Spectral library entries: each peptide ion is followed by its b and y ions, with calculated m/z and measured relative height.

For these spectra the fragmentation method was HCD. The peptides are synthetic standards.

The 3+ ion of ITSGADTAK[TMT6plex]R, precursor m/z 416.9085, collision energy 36
* 175.1190  0.58 y1
* 215.1390  0.09 b2
* 352.7345  0.67 y4(2+)
* 410.2479  0.07 y5(2+)
* 445.7665  0.04 y6(2+)
* 474.2772  0.23 y7(2+)
* 517.7932  1.00 y8(2+)
* 568.3171  0.54 y9(2+)
* 603.4139  0.03 y3
* 704.4617  0.05 y4
* 947.5472  0.06 y7

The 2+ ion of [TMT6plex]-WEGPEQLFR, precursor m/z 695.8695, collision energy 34
* 175.1190  1.00 y1
* 322.1874  0.12 y2
* 416.2495  0.61 b1
* 423.7271  0.04 y7(2+)
* 435.2714  0.08 y3
* 545.2921  0.78 b2
* 563.3300  0.39 y4
* 602.3136  0.29 b3
* 699.3663  0.01 b4
* 789.4254  0.08 y6
* 828.4089  0.26 b5
* 846.4468  0.42 y7
* 956.4675  0.23 b6
* 975.4894  0.21 y8
* 1069.5516  0.15 b7
* 1216.6200  0.08 b8

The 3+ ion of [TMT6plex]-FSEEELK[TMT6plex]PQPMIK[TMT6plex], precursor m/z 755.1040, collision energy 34
* 359.2302  0.03 y4(2+)
* 376.2757  0.23 y1
* 377.2386  0.11 b1
* 464.2707  0.03 b2
* 471.7858  0.03 y6(2+)
* 489.3598  0.09 y2
* 593.3132  0.07 b3
* 620.4003  0.03 y3
* 650.4148  0.12 y7(2+)
* 661.3738  1.00 b7(2+)
* 706.9568  0.10 y8(2+)
* 709.9002  0.05 b8(2+)
* 717.4531  0.59 y4
* 722.3558  0.07 b4
* 771.4781  0.05 y9(2+)
* 773.9295  0.41 b9(2+)
* 835.9994  0.04 y10(2+)
* 845.5116  0.02 y5
* 851.3984  0.12 b5
* 887.9761  0.06 b11(2+)
* 900.5207  0.02 y11(2+)
* 942.5644  0.39 y6
* 944.0367  0.08 y12(2+)
* 964.4825  0.06 b6
* 1321.7404  0.04 b7

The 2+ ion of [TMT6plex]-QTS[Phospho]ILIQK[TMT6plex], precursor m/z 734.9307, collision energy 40
* 358.2288  1.00 b1
* 376.2757  0.76 y1
* 459.2765  0.28 b2
* 504.3343  0.71 y2
* 617.4184  0.43 y3
* 730.5024  0.30 y4
* 843.5865  0.11 y5
* 852.4429  0.04 b5
* 965.5270  0.02 b6

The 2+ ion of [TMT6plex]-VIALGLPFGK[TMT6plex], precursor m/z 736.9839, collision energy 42
* 329.2386  0.72 b1
* 376.2757  0.15 y1
* 433.2972  0.29 y2
* 442.3227  0.50 b2
* 513.3598  0.55 b3
* 580.3656  0.10 y3
* 626.4438  0.23 b4
* 677.4184  1.00 y4
* 683.4653  0.56 b5
* 790.5024  0.08 y5
* 796.5494  0.17 b6
* 847.5239  0.16 y6
* 960.6080  0.08 y7
* 1031.6451  0.08 y8
* 1144.7291  0.05 y9

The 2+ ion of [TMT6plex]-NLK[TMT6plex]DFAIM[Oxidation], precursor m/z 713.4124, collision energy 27
* 166.0532  0.07 y1
* 279.1373  0.05 y2
* 344.2131  0.03 b1
* 350.1744  0.02 y3
* 457.2972  0.03 b2
* 465.2946  0.57 b4(2+)
* 497.2428  0.03 y4
* 538.8289  0.13 b5(2+)
* 574.3474  0.41 b6(2+)
* 630.8895  1.00 b7(2+)
* 814.5551  0.01 b3
* 929.5820  0.04 b4
* 969.5276  0.01 y6
* 1076.6505  0.02 b5
* 1082.6117  0.01 y7
* 1147.6876  0.03 b6

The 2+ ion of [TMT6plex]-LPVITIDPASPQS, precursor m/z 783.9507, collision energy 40
* 106.0499  0.02 y1
* 234.1084  0.25 y2
* 331.1612  0.94 y3
* 343.2543  1.00 b1
* 418.1932  0.09 y4
* 440.3070  0.14 b2
* 539.3754  0.53 b3
* 586.2831  0.02 y6
* 652.4595  0.52 b4
* 753.5072  0.46 b5
* 866.5912  0.11 b6
* 981.6182  0.55 b7
* 1078.6710  0.03 b8
* 1149.7081  0.04 b9

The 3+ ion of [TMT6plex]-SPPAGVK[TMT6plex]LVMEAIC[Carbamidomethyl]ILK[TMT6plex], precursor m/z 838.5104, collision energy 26
* 317.2022  0.65 b1
* 376.2757  1.00 y1
* 489.3598  0.47 y2
* 548.3500  0.13 b7(2+)
* 582.3448  0.05 b4
* 602.4438  0.20 y3
* 604.8920  0.25 b8(2+)
* 639.3663  0.03 b5
* 654.4262  0.40 b9(2+)
* 719.9465  0.27 b10(2+)
* 738.4348  0.08 b6
* 762.4745  0.47 y4
* 784.4677  0.48 b11(2+)
* 819.9863  0.21 b12(2+)
* 875.5586  0.21 y5
* 876.5283  0.47 b13(2+)
* 946.5957  0.25 y6
* 956.5436  0.34 b14(2+)
* 1013.0857  0.23 b15(2+)
* 1050.6381  0.15 y15(2+)
* 1069.6277  0.28 b16(2+)
* 1075.6383  0.16 y7
* 1099.1644  0.82 y16(2+)
* 1206.6787  0.22 y8
* 1305.7472  0.08 y9

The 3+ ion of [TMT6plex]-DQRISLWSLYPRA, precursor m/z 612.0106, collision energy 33
* 315.1821  0.20 b3(2+)
* 343.2088  0.13 y3
* 345.1971  0.87 b1
* 415.2401  0.07 b5(2+)
* 506.2722  0.13 y4
* 608.3378  0.27 b8(2+)
* 619.3562  0.13 y5
* 664.8798  0.33 b9(2+)
* 706.3882  0.27 y6
* 745.4174  1.00 y12(2+)
* 746.4115  0.47 b10(2+)
* 892.4676  0.20 y7

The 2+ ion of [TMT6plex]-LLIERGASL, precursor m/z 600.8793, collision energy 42
* 132.1019  0.34 y1
* 219.1339  0.70 y2
* 290.1711  0.02 y3
* 343.2543  1.00 b1
* 347.1925  0.01 y4
* 427.7867  0.32 b5(2+)
* 456.3383  0.95 b2
* 491.8160  0.10 b7(2+)
* 503.2936  0.37 y5
* 535.3320  0.19 b8(2+)
* 569.4224  0.65 b3
* 632.3362  0.16 y6
* 698.4650  0.40 b4
* 745.4203  0.29 y7
* 858.5043  0.39 y8